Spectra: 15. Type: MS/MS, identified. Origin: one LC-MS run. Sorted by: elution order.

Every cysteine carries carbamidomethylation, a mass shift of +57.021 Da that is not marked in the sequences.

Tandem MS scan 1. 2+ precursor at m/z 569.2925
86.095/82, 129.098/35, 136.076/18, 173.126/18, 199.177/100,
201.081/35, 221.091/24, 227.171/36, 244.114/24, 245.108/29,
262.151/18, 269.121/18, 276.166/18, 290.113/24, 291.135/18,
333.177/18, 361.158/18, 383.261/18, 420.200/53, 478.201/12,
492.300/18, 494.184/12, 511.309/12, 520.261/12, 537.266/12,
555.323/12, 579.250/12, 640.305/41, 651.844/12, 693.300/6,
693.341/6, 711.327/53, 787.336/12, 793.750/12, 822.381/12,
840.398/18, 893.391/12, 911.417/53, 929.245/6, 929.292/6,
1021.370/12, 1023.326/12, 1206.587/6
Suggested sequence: LLANFTDSEK
Reliability: 0.90
Runners-up: LLAEAGYSADK 0.05
Different peptides fit this precursor.
Modified residues: none | Molecular formula: C50H80N12O18
Assignments, taking the likeliest candidate:
- 86.095: Imm-L/I
- 199.177: a2
- 227.171: b2
- 276.166: y2
- 478.201: y4
- 579.250: y5
- 822.381: y7-H2O
- 840.398: y7
- 893.391: y8-H2O
- 911.417: y8

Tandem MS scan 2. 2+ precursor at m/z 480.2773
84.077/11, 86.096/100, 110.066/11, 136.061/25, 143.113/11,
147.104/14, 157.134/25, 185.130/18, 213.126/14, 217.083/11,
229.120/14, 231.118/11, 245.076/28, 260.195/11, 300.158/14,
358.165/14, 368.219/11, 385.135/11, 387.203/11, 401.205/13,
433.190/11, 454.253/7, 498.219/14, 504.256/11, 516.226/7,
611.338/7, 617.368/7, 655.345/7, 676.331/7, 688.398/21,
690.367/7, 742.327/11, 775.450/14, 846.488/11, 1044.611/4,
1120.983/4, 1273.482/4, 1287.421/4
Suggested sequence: IASAIDEIK
Reliability: 0.99
Modified residues: none | Molecular formula: C42H74N10O15
Assignments:
- 86.096: Imm-L/I
- 157.134: a2
- 185.130: b2
- 229.120: int. ID
- 260.195: y2
- 300.158: int. AID
- 358.165: int. IDE
- 504.256: y4
- 617.368: y5
- 688.398: y6
- 775.450: y7
- 846.488: y8

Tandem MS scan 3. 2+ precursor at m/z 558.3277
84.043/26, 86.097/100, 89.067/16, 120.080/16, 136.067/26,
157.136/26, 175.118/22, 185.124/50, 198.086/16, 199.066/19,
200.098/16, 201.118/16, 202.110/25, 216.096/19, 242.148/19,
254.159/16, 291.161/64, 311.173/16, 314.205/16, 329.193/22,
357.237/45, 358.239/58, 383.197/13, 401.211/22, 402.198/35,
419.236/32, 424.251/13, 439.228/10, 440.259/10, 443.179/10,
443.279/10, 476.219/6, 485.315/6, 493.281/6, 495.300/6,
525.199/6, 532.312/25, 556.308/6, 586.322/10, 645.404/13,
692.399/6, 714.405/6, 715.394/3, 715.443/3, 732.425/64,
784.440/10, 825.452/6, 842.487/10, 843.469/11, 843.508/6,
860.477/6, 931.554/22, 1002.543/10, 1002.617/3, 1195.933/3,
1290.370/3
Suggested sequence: LAAQSLIQSGK
Reliability: 0.99
Modified residues: none | Molecular formula: C48H86N14O16
Assignments:
- 84.043: Imm-Q-NH3
- 86.097: Imm-L/I
- 157.136: a2
- 185.124: b2
- 198.086: int. QS-H2O
- 200.098: int. AQ
- 201.118: int. SL
- 216.096: int. QS
- 242.148: int. IQ
- 291.161: y3
- 314.205: y6-H2O^2+
- 401.211: y4-H2O
- 402.198: y4-NH3
- 419.236: y4
- 493.281: y10-NH3^2+
- 532.312: y5
- 645.404: y6
- 714.405: y7-H2O
- 715.394: y7-NH3
- 732.425: y7
- 825.452: b8
- 842.487: y8-H2O
- 843.469: y8-NH3
- 860.477: y8
- 931.554: y9
- 1002.543: y10

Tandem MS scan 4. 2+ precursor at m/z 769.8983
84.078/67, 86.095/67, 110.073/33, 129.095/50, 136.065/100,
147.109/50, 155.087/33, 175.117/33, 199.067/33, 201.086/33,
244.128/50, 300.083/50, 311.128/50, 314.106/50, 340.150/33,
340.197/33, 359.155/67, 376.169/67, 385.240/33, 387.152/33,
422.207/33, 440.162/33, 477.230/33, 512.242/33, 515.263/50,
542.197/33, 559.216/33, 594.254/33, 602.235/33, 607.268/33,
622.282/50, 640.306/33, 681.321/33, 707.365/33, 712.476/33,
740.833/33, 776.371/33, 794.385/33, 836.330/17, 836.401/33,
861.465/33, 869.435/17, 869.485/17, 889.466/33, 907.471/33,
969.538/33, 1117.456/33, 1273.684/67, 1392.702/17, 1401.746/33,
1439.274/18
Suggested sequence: HQQAELSLVEAADK
Reliability: 0.99
Modified residues: none | Molecular formula: C65H107N19O24
Assignments:
- 86.095: Imm-L/I
- 110.073: Imm-H
- 147.109: y1
- 244.128: y2-H2O
- 376.169: b3-H2O
- 387.152: int. EAAD
- 515.263: y5-H2O
- 594.254: b5
- 707.365: b6
- 776.371: b7-H2O
- 794.385: b7
- 889.466: b8-H2O
- 907.471: b8
- 1273.684: y12
- 1392.702: b13
- 1401.746: y13

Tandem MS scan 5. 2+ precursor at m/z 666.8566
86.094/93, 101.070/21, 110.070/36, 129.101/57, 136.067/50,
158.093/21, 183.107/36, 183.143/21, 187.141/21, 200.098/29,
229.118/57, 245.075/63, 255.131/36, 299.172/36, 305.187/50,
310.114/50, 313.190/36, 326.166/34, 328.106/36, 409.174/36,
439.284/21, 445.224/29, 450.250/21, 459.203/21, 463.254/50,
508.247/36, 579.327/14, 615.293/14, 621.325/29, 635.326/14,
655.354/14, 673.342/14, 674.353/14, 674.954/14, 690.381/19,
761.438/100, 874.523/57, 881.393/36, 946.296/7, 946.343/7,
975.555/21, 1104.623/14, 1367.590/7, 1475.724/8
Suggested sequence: IDETIAQVTGSAK
Reliability: 0.99
Modified residues: none | Molecular formula: C56H97N15O22
Assignments:
- 86.094: Imm-L/I
- 101.070: Imm-Q
- 129.101: y1-H2O
- 229.118: b2
- 299.172: int. AQV
- 305.187: y3
- 313.190: int. IAQ
- 445.224: y5-H2O
- 459.203: b4
- 463.254: y5
- 673.342: y7-NH3
- 690.381: y7
- 761.438: y8
- 874.523: y9
- 975.555: y10
- 1104.623: y11

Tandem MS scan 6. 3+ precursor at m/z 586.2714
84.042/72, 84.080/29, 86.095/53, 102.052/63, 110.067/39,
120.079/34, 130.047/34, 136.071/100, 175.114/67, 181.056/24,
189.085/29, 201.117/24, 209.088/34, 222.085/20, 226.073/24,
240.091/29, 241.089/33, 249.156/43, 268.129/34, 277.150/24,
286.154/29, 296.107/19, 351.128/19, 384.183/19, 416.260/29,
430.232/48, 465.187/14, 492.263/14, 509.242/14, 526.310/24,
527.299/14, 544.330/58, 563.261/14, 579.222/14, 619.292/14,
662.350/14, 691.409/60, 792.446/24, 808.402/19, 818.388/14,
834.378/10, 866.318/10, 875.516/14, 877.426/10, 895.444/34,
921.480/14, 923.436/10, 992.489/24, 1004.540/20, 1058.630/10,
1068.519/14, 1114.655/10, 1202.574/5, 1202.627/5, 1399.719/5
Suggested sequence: (ac)-SEQNSTEM(ox)TFQIQR
Reliability: 0.99
Modified residues: acetylation on the N-terminus and oxidation on M8 | Molecular formula: C71H113N21O29S
Assignments:
- 84.042: Imm-E-H2O
- 86.095: Imm-L/I
- 102.052: a1
- 120.079: Imm-F
- 130.047: b1
- 175.114: y1
- 241.089: b2-H2O
- 286.154: y2-NH3
- 416.260: y3
- 526.310: y4-H2O
- 527.299: y4-NH3
- 544.330: y4
- 691.409: y5
- 792.446: y6
- 921.480: y7-H2O
- 1068.519: y8

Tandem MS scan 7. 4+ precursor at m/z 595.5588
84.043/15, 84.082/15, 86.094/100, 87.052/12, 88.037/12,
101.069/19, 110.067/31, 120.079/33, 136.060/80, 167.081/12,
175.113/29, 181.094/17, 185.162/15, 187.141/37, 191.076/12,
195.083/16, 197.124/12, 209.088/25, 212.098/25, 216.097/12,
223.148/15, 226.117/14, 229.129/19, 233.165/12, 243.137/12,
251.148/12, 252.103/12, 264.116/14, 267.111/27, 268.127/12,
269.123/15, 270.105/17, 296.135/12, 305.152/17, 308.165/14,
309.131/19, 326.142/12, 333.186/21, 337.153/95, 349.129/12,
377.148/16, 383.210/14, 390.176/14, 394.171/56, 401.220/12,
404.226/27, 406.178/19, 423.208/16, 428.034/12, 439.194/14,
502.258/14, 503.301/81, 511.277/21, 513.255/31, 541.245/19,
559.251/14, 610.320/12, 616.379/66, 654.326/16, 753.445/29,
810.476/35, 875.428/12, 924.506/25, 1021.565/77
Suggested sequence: EPQGFIADATINTPNGHLVASAR
Reliability: 0.90
Modified residues: none | Molecular formula: C103H163N31O34
Assignments:
- 84.043: Imm-E-H2O
- 86.094: Imm-L/I
- 88.037: Imm-D
- 101.069: Imm-Q
- 120.079: Imm-F
- 175.113: y1
- 209.088: b2-H2O
- 216.097: int. NT
- 226.117: int. PQ
- 229.129: y2-NH3
- 243.137: y5-H2O^2+
- 251.148: int. HL
- 269.123: int. PNG
- 309.131: int. NGH
- 333.186: y3
- 337.153: b3-H2O
- 394.171: b4-H2O
- 404.226: y4
- 406.178: int. PNGH
- 502.258: y10-H2O^2+
- 503.301: y5
- 511.277: y10^2+
- 541.245: b5-H2O
- 559.251: b5
- 610.320: y12-NH3^2+
- 616.379: y6
- 654.326: b6-H2O
- 753.445: y7
- 810.476: y8
- 924.506: y9
- 1021.565: y10

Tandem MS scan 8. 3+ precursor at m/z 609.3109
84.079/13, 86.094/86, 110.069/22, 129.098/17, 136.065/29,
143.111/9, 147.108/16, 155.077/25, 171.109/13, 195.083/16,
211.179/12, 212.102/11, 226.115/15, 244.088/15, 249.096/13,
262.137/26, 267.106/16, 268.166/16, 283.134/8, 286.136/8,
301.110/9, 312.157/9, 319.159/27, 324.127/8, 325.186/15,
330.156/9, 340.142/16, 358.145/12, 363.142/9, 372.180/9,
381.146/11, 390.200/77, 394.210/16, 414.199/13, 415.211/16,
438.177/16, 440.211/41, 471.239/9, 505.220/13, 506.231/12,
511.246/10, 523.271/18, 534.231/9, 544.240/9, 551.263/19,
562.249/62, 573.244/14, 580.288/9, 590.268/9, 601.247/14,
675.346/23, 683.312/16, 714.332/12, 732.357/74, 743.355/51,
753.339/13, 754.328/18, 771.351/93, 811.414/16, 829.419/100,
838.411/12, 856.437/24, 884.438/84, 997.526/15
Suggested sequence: GLNEHGYIIPGLGDAGDK
Reliability: 0.99
Modified residues: none | Molecular formula: C80H124N22O27
Assignments:
- 84.079: Imm-K-NH3
- 86.094: Imm-L/I
- 110.069: Imm-H
- 147.108: y1
- 171.109: b2
- 249.096: int. EH-H2O
- 262.137: y2
- 267.106: int. EH
- 268.166: int. IPG
- 286.136: int. LGD
- 319.159: y3
- 324.127: int. EHG
- 325.186: int. PGLG
- 372.180: y4-H2O
- 390.200: y4
- 414.199: b4
- 415.211: y9^2+
- 438.177: int. NEHG
- 440.211: int. PGLGD
- 471.239: int. HGYI
- 505.220: y5
- 511.246: int. PGLGDA
- 523.271: a5
- 534.231: b5-NH3
- 544.240: y6-H2O
- 551.263: b5
- 562.249: y6
- 590.268: b6-H2O
- 675.346: y7
- 714.332: y8-H2O
- 732.357: y8
- 743.355: a7
- 753.339: b7-H2O
- 754.328: b7-NH3
- 771.351: b7
- 811.414: y9-H2O
- 829.419: y9
- 856.437: a8
- 884.438: b8
- 997.526: b9

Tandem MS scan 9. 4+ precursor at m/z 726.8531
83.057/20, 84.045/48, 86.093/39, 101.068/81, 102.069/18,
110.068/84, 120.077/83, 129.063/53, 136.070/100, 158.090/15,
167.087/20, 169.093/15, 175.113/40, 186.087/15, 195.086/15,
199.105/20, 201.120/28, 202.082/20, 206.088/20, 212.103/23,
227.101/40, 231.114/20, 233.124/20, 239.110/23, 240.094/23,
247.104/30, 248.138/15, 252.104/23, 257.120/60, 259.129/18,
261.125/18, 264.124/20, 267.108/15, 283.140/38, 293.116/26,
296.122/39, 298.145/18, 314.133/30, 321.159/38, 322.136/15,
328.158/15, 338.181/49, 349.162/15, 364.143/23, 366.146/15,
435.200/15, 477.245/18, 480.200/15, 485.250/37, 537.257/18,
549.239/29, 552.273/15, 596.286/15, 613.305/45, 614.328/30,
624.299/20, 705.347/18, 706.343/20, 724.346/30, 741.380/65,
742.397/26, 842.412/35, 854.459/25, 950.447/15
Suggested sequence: GAQYPAEHNVGHLYEAPESLQQFYR
Reliability: 0.90
Modified residues: none | Molecular formula: C131H186N36O40
Assignments:
- 84.045: Imm-E-H2O
- 86.093: Imm-L/I
- 101.068: a2
- 102.069: a2 M+1
- 129.063: b2
- 158.090: y1-NH3
- 175.113: y1
- 239.110: b3-H2O
- 240.094: b3-NH3
- 257.120: b3
- 296.122: int. PES-H2O
- 314.133: int. PES
- 321.159: y2-NH3
- 338.181: y2
- 364.143: int. YEA
- 435.200: int. PAEH
- 485.250: y3
- 549.239: int. PAEHN
- 596.286: y4-NH3
- 613.305: y4
- 724.346: y5-NH3
- 741.380: y5
- 854.459: y6
- 950.447: b9-H2O

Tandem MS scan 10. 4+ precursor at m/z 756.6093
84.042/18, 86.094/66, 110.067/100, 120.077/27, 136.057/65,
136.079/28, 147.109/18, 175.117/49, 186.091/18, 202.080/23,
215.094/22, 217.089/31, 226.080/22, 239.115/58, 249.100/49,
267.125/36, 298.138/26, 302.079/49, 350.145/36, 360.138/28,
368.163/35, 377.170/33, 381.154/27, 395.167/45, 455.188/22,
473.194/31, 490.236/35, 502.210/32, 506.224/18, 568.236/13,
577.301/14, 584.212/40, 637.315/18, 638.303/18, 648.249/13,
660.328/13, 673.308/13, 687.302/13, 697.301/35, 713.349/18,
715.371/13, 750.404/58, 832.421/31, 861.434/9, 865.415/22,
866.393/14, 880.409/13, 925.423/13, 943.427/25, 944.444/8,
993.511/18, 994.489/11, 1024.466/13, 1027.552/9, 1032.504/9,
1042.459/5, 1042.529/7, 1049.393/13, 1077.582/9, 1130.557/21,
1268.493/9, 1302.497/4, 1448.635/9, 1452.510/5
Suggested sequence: ETHSM(ox)LLDVLSEQHEQHQDLFNSNR
Reliability: 0.90
Modified residues: oxidation on M5 | Molecular formula: C126H195N39O46S
Assignments:
- 86.094: Imm-L/I
- 175.117: y1
- 350.145: b3-H2O
- 368.163: b3
- 381.154: int. HQD
- 395.167: int. EQH
- 455.188: b4
- 473.194: y4-NH3
- 490.236: y4
- 584.212: b5-H2O
- 637.315: y5
- 697.301: b6-H2O
- 750.404: y6
- 865.415: y7
- 925.423: b8-H2O
- 943.427: b8
- 944.444: b8 M+1
- 993.511: y8
- 1024.466: b9-H2O
- 1032.504: y17-NH3^2+
- 1042.459: b9
- 1130.557: y9

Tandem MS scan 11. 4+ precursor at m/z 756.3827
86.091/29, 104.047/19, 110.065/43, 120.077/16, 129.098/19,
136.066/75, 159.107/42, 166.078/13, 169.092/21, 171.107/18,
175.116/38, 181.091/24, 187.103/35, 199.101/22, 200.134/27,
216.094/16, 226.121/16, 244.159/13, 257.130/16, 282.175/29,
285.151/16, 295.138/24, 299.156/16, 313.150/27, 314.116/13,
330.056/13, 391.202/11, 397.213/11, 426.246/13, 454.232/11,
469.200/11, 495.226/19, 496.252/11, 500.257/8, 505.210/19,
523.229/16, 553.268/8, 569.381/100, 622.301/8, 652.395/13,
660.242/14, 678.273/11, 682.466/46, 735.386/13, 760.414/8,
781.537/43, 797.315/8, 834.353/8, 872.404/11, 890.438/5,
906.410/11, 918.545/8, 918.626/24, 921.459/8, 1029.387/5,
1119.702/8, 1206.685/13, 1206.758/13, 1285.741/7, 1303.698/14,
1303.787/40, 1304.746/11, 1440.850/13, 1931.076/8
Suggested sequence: SVMPTNLYGENDNFHPSNSHVIPALLR
Reliability: 0.90
Modified residues: none | Molecular formula: C133H204N38O41S
Assignments:
- 159.107: a2
- 169.092: b2-H2O
- 175.116: y1
- 187.103: b2
- 295.138: int. PTN-H2O
- 313.150: int. PTN
- 391.202: int. NLY
- 523.229: int. PSNSH
- 569.381: y5
- 622.301: int. PSNSHV
- 652.395: y12^2+
- 682.466: y6
- 781.537: y7
- 906.410: b8
- 918.626: y8
- 1119.702: y10
- 1206.685: y11
- 1285.741: y12-H2O
- 1303.787: y12
- 1440.850: y13
- 1931.076: y17

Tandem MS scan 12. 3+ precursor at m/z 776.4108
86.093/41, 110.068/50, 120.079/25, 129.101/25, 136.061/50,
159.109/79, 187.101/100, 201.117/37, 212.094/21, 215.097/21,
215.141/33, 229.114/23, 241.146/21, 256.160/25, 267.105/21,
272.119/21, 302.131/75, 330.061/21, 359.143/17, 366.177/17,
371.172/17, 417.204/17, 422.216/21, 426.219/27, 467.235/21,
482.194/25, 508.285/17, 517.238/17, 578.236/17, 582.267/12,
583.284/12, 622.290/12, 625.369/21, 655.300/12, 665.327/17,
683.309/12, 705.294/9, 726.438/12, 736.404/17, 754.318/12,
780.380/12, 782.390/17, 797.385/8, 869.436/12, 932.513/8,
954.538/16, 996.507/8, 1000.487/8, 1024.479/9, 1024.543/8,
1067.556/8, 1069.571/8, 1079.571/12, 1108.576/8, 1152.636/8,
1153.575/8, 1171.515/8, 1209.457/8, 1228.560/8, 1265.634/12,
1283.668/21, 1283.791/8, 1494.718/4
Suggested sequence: SVDVGVVESATLTDDLTHVEIK
Reliability: 0.90
Modified residues: none | Molecular formula: C100H167N25O38
Assignments:
- 86.093: Imm-L/I
- 129.101: y1-H2O
- 159.109: a2
- 187.101: b2
- 302.131: b3
- 366.177: int. HVE
- 625.369: y5
- 726.438: y6
- 954.538: y8
- 1069.571: y9
- 1153.575: y10-NH3
- 1265.634: y11-H2O
- 1283.668: y11

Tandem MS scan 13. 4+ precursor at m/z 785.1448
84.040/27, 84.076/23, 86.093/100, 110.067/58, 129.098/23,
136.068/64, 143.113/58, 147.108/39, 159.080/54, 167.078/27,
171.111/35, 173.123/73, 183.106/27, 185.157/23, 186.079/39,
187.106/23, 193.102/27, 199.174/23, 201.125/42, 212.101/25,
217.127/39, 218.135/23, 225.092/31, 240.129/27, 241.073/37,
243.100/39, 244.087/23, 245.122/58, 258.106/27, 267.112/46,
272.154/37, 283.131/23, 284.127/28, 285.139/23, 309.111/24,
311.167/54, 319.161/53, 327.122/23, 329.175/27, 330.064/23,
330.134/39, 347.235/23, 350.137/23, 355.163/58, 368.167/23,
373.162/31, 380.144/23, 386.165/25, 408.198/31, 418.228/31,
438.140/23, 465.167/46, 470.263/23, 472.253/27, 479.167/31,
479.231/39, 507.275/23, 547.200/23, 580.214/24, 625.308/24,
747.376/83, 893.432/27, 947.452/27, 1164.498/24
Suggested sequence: AVDSVSAGQEAVVILDQTPFYAESGGQVGDK
Reliability: 0.90
Modified residues: none | Molecular formula: C136H213N35O50
Assignments:
- 143.113: a2
- 147.108: y1
- 171.111: b2
- 245.122: y2-NH3
- 319.161: y3
- 330.134: int. SGGQ
- 355.163: b4-H2O
- 373.162: b4
- 386.165: int. AGQE
- 418.228: y4
- 470.263: int. ILDQ
- 472.253: b5
- 479.231: int. PFYA
- 747.376: y8
- 947.452: y10

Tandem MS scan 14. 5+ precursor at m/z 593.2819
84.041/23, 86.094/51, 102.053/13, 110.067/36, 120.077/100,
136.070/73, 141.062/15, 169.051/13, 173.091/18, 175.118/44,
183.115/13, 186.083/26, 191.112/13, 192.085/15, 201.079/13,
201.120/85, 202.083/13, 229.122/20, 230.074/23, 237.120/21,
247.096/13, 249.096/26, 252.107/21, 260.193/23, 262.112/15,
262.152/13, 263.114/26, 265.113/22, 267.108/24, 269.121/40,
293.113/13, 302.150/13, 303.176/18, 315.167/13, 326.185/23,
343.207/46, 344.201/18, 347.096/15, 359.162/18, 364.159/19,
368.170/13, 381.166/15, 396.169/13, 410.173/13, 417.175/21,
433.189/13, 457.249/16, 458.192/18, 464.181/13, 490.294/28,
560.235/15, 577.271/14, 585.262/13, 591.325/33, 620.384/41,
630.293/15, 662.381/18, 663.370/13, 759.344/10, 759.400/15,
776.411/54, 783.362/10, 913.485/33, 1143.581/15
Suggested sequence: DLNDFATVNATYEAFFTEHNATFPAR
Reliability: 0.90
Modified residues: none | Molecular formula: C134H188N34O43
Assignments:
- 86.094: Imm-L/I
- 175.118: y1
- 201.120: a2
- 229.122: b2
- 237.120: y4-NH3^2+
- 315.167: a3
- 326.185: y3-NH3
- 343.207: y3
- 364.159: int. YEA
- 457.249: y8^2+
- 458.192: b4
- 490.294: y4
- 591.325: y5
- 662.381: y6
- 759.344: b7-H2O
- 759.400: y7-NH3
- 776.411: y7
- 913.485: y8
- 1143.581: y10

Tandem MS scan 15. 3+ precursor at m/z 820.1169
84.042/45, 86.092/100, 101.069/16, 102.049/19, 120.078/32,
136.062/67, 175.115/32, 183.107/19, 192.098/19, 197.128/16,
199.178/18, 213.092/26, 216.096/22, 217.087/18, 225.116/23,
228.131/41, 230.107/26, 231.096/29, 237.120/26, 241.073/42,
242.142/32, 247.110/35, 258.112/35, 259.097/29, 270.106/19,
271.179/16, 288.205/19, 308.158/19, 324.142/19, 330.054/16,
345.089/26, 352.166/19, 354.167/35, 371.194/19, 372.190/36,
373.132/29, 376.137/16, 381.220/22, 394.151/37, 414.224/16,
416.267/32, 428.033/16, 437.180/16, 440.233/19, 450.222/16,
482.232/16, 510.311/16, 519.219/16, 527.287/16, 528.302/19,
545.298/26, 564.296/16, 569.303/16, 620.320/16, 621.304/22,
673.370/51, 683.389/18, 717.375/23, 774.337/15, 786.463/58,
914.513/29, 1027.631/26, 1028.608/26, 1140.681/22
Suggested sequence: YTELLNLVNEEILQLQEQLR
Reliability: 0.99
Modified residues: none | Molecular formula: C109H180N28O36
Assignments:
- 84.042: Imm-E-H2O
- 101.069: Imm-Q
- 175.115: y1
- 237.120: a2
- 247.110: b2-H2O
- 271.179: y2-NH3
- 288.205: y2
- 371.194: int. LQE
- 373.132: int. NEE
- 376.137: b3-H2O
- 394.151: b3
- 416.267: y3
- 527.287: y4-H2O
- 528.302: y4-NH3
- 545.298: y4
- 620.320: b5
- 673.370: y5
- 717.375: b6-NH3
- 786.463: y6
- 914.513: y7
- 1027.631: y8
- 1140.681: y9

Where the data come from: Enzyme: trypsin.